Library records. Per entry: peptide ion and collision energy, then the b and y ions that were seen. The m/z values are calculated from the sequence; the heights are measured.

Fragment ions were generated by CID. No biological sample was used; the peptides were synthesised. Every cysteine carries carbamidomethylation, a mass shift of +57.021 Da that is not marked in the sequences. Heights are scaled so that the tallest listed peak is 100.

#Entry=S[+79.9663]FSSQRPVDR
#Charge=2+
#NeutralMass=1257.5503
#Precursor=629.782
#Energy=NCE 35
290.1459 (2) [y2]
385.7170 (3) [y6^2+]
429.2330 (10) [y7^2+]
472.7491 (51) [y8^2+]
486.2671 (18) [y4]
546.2833 (100) [y9^2+]
773.2978 (7) [b6]
969.4189 (2) [b8]
1084.4459 (16) [b9]
//

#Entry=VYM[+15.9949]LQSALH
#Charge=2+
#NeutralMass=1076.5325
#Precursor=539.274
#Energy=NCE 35
156.0768 (5) [y1]
263.1390 (19) [b2]
269.1608 (6) [y2]
340.1979 (12) [y3]
408.2076 (46) [y7^2+]
410.1744 (32) [b3]
427.2299 (48) [y4]
489.7393 (65) [y8^2+]
523.2585 (20) [b4]
555.2885 (27) [y5]
651.3171 (24) [b5]
668.3726 (71) [y6]
738.3491 (10) [b6]
809.3862 (4) [b7]
815.4080 (100) [y7]
922.4703 (7) [b8]
978.4713 (3) [y8]
//

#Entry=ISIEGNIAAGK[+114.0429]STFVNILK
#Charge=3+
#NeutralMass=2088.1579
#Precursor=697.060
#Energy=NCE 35
201.1234 (6) [b2]
244.1656 (1) [y4^2+]
260.1969 (6) [y2]
314.2074 (4) [b3]
373.2809 (3) [y3]
417.7578 (1) [y7^2+]
443.2500 (15) [b4]
461.2738 (1) [y8^2+]
487.3239 (13) [y4]
500.2715 (3) [b5]
582.3428 (11) [y9^2+]
584.8196 (8) [b11^2+]
586.3923 (17) [y5]
610.8535 (27) [y10^2+]
614.3144 (8) [b6]
628.3357 (3) [b12^2+]
646.3721 (35) [y11^2+]
678.8595 (18) [b13^2+]
681.8906 (44) [y12^2+]
727.3985 (7) [b7]
733.4607 (21) [y6]
738.4327 (14) [y13^2+]
752.3937 (3) [b14^2+]
795.4541 (11) [y14^2+]
798.4356 (7) [b8]
801.9279 (3) [b15^2+]
823.9648 (94) [y15^2+]
834.5084 (20) [y7]
858.9494 (8) [b16^2+]
869.4727 (8) [b9]
888.4861 (99) [y16^2+]
915.4915 (7) [b17^2+]
921.5404 (35) [y8]
926.4942 (7) [b10]
945.0282 (100) [y17^2+]
972.0334 (7) [b18^2+]
988.5442 (56) [y18^2+]
1163.6783 (1) [y9]
1220.6997 (6) [y10]
1291.7368 (4) [y11]
1362.7739 (3) [y12]
//

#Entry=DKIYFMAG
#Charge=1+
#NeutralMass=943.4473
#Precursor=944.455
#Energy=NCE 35
357.2133 (3) [b3]
520.2766 (11) [b4]
588.2487 (6) [y5]
667.3450 (34) [b5]
701.3327 (2) [y6]
798.3855 (75) [b6]
829.4277 (8) [y7]
869.4226 (100) [b7]
//

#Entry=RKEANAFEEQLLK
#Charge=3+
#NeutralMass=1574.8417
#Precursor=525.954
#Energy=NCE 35
187.1441 (2) [y3^2+]
207.6266 (1) [b3^2+]
243.1452 (9) [b4^2+]
251.1734 (4) [y4^2+]
260.1969 (18) [y2]
285.2033 (4) [b2]
300.1666 (9) [b5^2+]
315.6947 (5) [y5^2+]
335.6852 (32) [b6^2+]
373.2809 (18) [y3]
380.2160 (6) [y6^2+]
409.2194 (64) [b7^2+]
414.2459 (6) [b3]
453.7502 (76) [y7^2+]
473.7407 (53) [b8^2+]
485.2831 (12) [b4]
501.3395 (43) [y4]
538.2620 (9) [b9^2+]
546.2902 (5) [y9^2+]
581.8088 (6) [y10^2+]
599.3260 (31) [b5]
602.2913 (33) [b10^2+]
630.3821 (89) [y5]
646.3301 (7) [y11^2+]
658.8333 (100) [b11^2+]
670.3631 (74) [b6]
710.3776 (2) [y12^2+]
715.3754 (77) [b12^2+]
759.4247 (88) [y6]
817.4315 (15) [b7]
906.4931 (46) [y7]
946.4741 (3) [b8]
977.5302 (5) [y8]
//

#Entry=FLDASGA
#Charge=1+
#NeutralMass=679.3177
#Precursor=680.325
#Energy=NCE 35
234.1084 (3) [y3]
261.1598 (7) [b2]
305.1456 (3) [y4]
376.1867 (39) [b3]
420.1725 (21) [y5]
447.2238 (42) [b4]
533.2566 (4) [y6]
534.2559 (100) [b5]
591.2773 (50) [b6]
//

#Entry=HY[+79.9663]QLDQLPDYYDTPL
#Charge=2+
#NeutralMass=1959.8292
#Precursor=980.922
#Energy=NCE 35
330.2024 (20) [y3]
381.0959 (5) [b2]
445.2293 (14) [y4]
509.1544 (4) [b3]
538.2341 (3) [b8^2+]
595.7476 (2) [b9^2+]
608.2926 (22) [y5]
622.2385 (16) [b4]
677.2792 (6) [b10^2+]
737.2654 (87) [b5]
758.8109 (2) [b11^2+]
771.3560 (10) [y6]
816.3243 (9) [b12^2+]
865.3240 (56) [b6]
866.8481 (64) [b13^2+]
886.3829 (6) [y7]
915.3746 (29) [b14^2+]
1075.4608 (7) [b8]
1096.5198 (37) [y9]
1190.4878 (19) [b9]
1224.5782 (19) [y10]
1339.6052 (7) [y11]
1353.5511 (56) [b10]
1452.6893 (4) [y12]
1516.6144 (22) [b11]
1580.7479 (3) [y13]
1631.6414 (18) [b12]
1732.6891 (100) [b13]
//

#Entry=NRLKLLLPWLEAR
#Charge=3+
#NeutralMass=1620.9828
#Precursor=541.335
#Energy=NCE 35
246.1561 (4) [y2]
256.6688 (1) [b4^2+]
313.2108 (1) [b5^2+]
369.7529 (6) [b6^2+]
375.1987 (4) [y3]
386.2110 (100) [y6^2+]
426.2949 (61) [b7^2+]
442.7531 (7) [y7^2+]
474.8213 (7) [b8^2+]
488.2827 (9) [y4]
499.2951 (1) [y8^2+]
512.3303 (3) [b4]
567.8610 (7) [b9^2+]
624.4030 (7) [b10^2+]
625.4144 (5) [b5]
674.3621 (6) [y5]
688.9243 (5) [b11^2+]
724.4428 (1) [b12^2+]
738.4985 (8) [b6]
754.4772 (2) [y12^2+]
771.4148 (48) [y6]
851.5825 (33) [b7]
884.4988 (3) [y7]
//

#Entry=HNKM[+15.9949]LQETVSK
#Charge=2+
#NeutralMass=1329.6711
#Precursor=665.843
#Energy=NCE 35
234.1448 (17) [y2]
252.1091 (17) [b2]
380.2041 (9) [b3]
434.2609 (30) [y4]
527.2395 (26) [b4]
540.2919 (22) [y9^2+]
549.2740 (13) [b9^2+]
563.3035 (13) [y5]
592.7900 (26) [b10^2+]
597.3134 (100) [y10^2+]
640.3235 (13) [b5]
691.3621 (13) [y6]
804.4462 (26) [y7]
897.4247 (17) [b7]
951.4816 (22) [y8]
998.4724 (9) [b8]
1079.5765 (30) [y9]
1097.5408 (13) [b9]
1184.5729 (9) [b10]
1193.6195 (13) [y10]
//

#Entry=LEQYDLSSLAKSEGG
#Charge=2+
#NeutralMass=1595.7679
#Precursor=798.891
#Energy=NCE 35
243.1339 (3) [b2]
262.1034 (1) [y3]
331.1794 (3) [y7^2+]
349.1354 (12) [y4]
371.1925 (12) [b3]
474.7535 (3) [y10^2+]
477.2303 (52) [y5]
534.2559 (10) [b4]
548.2675 (54) [y6]
613.7986 (6) [y12^2+]
624.8271 (4) [b11^2+]
649.2828 (25) [b5]
661.3515 (25) [y7]
668.3432 (52) [b12^2+]
677.8279 (32) [y13^2+]
732.8644 (100) [b13^2+]
742.3492 (12) [y14^2+]
748.3835 (48) [y8]
761.3752 (43) [b14^2+]
762.3668 (54) [b6]
835.4156 (58) [y9]
849.3989 (16) [b7]
936.4309 (10) [b8]
948.4996 (30) [y10]
1049.5150 (25) [b9]
1063.5266 (32) [y11]
1120.5521 (43) [b10]
1226.5900 (25) [y12]
1248.6471 (22) [b11]
1335.6791 (13) [b12]
1354.6486 (7) [y13]
1464.7217 (1) [b13]
//

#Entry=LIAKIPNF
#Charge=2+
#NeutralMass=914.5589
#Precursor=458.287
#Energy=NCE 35
166.0863 (3) [y1]
227.1754 (31) [b2]
298.2125 (2) [b3]
375.7473 (3) [b7^2+]
377.1819 (8) [y3]
401.7447 (3) [y7^2+]
426.3075 (3) [b4]
490.2660 (2) [y4]
539.3915 (7) [b5]
618.3610 (4) [y5]
689.3981 (100) [y6]
750.4872 (7) [b7]
802.4822 (2) [y7]
//

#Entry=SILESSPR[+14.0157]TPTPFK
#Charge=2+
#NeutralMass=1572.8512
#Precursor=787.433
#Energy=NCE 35
294.1812 (10) [y2]
314.2074 (10) [b3]
391.2340 (47) [y3]
430.7531 (3) [y7^2+]
443.2500 (11) [b4]
479.2794 (4) [y8^2+]
492.2816 (1) [y4]
493.2693 (2) [b9^2+]
522.7955 (15) [y9^2+]
530.2820 (13) [b5]
566.3115 (44) [y10^2+]
589.3344 (16) [y5]
592.3195 (14) [b11^2+]
617.3141 (25) [b6]
630.8328 (25) [y11^2+]
640.8459 (6) [b12^2+]
687.3748 (96) [y12^2+]
690.3821 (22) [y6]
714.3668 (35) [b7]
743.9169 (19) [y13^2+]
860.4988 (10) [y7]
884.4836 (8) [b8]
957.5516 (64) [y8]
985.5313 (25) [b9]
1044.5836 (34) [y9]
1082.5841 (2) [b10]
1131.6157 (45) [y10]
1183.6317 (100) [b11]
1260.6583 (24) [y11]
1280.6844 (1) [b12]
1373.7423 (10) [y12]
1427.7529 (27) [b13]
//